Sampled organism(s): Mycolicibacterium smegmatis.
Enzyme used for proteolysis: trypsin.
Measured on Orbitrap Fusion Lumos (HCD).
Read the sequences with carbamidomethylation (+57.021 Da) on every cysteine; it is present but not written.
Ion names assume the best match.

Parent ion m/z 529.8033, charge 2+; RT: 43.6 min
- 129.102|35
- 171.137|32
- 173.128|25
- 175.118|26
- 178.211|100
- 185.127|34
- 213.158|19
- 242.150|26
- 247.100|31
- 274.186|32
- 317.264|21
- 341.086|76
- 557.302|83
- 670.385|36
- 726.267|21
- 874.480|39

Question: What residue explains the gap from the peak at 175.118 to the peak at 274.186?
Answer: The distance between the peaks is 99.068, which fits the residue mass of valine (V), 99.068.

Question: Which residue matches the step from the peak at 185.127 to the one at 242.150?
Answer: Delta = 57.023; match: glycine (G) (residue mass 57.021).

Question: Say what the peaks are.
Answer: 175.118 y1 | 274.186 y2 | 557.302 y5 | 874.480 y8 | 185.127 b2 | 242.150 b3 | 670.385 b7

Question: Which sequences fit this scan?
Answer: LAGFLPADVR (99%)

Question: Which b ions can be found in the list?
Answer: b2, b3 and b7.

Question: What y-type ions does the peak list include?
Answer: y1, y2, y5 and y8.

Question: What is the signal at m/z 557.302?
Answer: What appears at m/z 557.302 is y5, namely the last 5 residues (PADVR), charge 1+.

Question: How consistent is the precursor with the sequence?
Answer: Error 0.0 ppm vs. calculated m/z 529.8033.